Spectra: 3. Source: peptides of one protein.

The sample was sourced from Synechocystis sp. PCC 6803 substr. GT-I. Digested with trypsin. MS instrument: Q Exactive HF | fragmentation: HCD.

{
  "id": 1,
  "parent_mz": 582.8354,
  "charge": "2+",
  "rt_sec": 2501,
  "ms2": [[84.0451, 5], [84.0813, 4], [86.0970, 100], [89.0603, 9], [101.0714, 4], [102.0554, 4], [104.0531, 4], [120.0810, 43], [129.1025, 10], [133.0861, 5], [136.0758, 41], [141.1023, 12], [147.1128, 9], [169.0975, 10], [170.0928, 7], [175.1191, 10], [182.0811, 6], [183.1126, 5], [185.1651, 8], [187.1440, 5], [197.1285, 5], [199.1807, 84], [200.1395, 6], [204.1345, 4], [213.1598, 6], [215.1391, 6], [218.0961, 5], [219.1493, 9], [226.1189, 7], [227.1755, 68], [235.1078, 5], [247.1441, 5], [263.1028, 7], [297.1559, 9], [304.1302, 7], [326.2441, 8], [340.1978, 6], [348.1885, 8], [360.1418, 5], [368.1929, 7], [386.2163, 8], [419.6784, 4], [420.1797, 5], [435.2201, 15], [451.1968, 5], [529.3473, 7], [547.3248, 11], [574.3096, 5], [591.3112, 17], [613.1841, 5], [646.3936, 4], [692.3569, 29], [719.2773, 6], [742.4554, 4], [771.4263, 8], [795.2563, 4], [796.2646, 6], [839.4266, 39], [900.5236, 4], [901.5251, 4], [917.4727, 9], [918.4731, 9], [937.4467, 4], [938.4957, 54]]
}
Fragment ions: {"147.1128": "y(1) +K", "204.1345": "y(2) +G", "348.1885": "y(4) +GS", "435.2201": "y(5) +S", "591.3112": "y(7) +GV", "692.3569": "y(8) +T", "839.4266": "y(9) +F", "938.4957": "y(10) +V", "227.1755": "b(2) +LI", "326.2441": "b(3) +V", "129.1025": "y(1)-H2O", "199.1807": "a(2)", "185.1651": "int(IV-CO)", "213.1598": "int(IV)", "219.1493": "int(VF-CO)", "247.1441": "int(VF)", "84.0813": "imm K-NH3", "86.0970": "imm L/I", "120.0810": "imm F"}
Candidates: {"LIVFTGVSGSGK": "99%"}

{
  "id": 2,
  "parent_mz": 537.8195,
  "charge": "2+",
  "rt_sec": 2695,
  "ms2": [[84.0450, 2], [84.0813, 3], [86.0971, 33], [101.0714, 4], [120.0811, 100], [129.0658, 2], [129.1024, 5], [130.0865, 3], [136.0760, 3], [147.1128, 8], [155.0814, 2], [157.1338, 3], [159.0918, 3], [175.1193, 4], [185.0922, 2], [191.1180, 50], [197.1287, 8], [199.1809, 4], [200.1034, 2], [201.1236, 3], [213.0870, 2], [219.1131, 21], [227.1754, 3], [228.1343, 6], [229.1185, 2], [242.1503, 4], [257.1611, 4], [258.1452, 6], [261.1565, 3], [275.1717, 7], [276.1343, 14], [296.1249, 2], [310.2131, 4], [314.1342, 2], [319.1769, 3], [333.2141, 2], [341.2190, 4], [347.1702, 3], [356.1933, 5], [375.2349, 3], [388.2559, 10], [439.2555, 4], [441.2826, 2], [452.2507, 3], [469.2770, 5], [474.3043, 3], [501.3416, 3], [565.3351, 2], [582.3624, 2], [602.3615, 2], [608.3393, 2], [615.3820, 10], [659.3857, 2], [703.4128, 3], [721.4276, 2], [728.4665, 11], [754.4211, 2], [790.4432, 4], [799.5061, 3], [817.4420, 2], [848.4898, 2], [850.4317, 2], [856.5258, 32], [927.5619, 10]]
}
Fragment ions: {"147.1128": "y(1) +K", "275.1717": "y(2) +Q", "388.2559": "y(3) +L", "501.3416": "y(4) +I", "615.3820": "y(5) +N", "728.4665": "y(6) +L", "799.5061": "y(7) +A", "856.5258": "y(8) +G", "927.5619": "y(9) +A", "219.1131": "b(2) +FA", "276.1343": "b(3) +G", "347.1702": "b(4) +A", "129.1024": "y(1)-H2O", "130.0865": "y(1)-NH3", "257.1611": "y(2)-H2O", "258.1452": "y(2)-NH3", "191.1180": "a(2)", "319.1769": "a(4)", "129.0658": "int(AG)", "199.1809": "int(IL-CO)", "200.1034": "int(AGA)", "227.1754": "int(IL)", "228.1343": "int(LN)", "242.1503": "int(LQ)", "341.2190": "int(LNI)", "356.1933": "int(GALN)", "469.2770": "int(NILQ)", "84.0450": "imm Q-NH3", "84.0813": "imm K-NH3", "86.0971": "imm L/I", "101.0714": "imm Q", "120.0811": "imm F"}
Candidates: {"FAGALNILQK": "99%"}

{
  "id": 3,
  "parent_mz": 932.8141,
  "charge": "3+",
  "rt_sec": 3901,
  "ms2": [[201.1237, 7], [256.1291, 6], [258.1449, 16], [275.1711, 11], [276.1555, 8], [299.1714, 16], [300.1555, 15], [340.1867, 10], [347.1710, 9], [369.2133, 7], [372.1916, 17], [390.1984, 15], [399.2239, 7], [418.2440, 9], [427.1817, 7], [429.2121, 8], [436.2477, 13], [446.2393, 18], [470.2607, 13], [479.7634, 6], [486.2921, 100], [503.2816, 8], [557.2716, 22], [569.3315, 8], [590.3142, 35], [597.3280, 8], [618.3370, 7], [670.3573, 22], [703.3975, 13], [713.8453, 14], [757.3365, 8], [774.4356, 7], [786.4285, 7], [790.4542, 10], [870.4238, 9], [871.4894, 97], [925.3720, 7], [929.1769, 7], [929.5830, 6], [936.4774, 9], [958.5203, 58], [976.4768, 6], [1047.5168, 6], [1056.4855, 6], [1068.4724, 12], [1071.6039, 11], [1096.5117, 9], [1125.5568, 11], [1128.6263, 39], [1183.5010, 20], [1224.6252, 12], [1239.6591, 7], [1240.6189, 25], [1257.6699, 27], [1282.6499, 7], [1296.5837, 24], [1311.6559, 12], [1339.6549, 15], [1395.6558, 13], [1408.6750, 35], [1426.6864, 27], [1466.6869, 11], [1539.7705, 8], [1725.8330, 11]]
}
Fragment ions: {"275.1711": "y(2) +QK", "390.1984": "y(3) +D", "503.2816": "y(4) +I", "590.3142": "y(5) +S", "703.3975": "y(6) +I", "774.4356": "y(7) +A", "871.4894": "y(8) +P", "436.2477": "y(8)²⁺", "958.5203": "y(9) +S", "479.7634": "y(9)²⁺", "1071.6039": "y(10) +L", "1128.6263": "y(11) +G", "1257.6699": "y(12) +E", "372.1916": "b(3) +(-17.03)-QFL", "429.2121": "b(4) +G", "557.2716": "b(5) +Q", "670.3573": "b(6) +L", "1125.5568": "b(10)", "1224.6252": "b(11) +V", "1339.6549": "b(12) +D", "1426.6864": "b(13) +S", "713.8453": "b(13)²⁺", "1539.7705": "b(14) +I", "1725.8330": "b(16) +EG", "1047.5168": "b(20)²⁺", "258.1449": "y(2)-NH3", "1239.6591": "y(12)-H2O", "1408.6750": "b(13)-H2O", "1311.6559": "a(12)", "201.1237": "int(SI)", "256.1291": "int(SPA)", "299.1714": "int(LGQ)", "300.1555": "int(IEG)", "369.2133": "int(LSPA)", "427.1817": "int(PDVD)", "446.2393": "int(FLGQ)", "597.3280": "int(PAISID)"}
Candidates: {"(-17.03)-QFLGQLDKPDVDSIEGLSPAISIDQK": "99%"}

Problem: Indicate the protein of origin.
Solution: UvrABC system protein A (uvrA, P73412).

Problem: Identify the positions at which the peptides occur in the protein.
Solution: LIVFTGVSGSGK (29-40), QFLGQLDKPDVDSIEGLSPAISIDQK (66-91), FAGALNILQK (404-413).

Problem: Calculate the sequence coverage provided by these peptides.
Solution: They cover 5% of the protein, 48 of its 970 residues.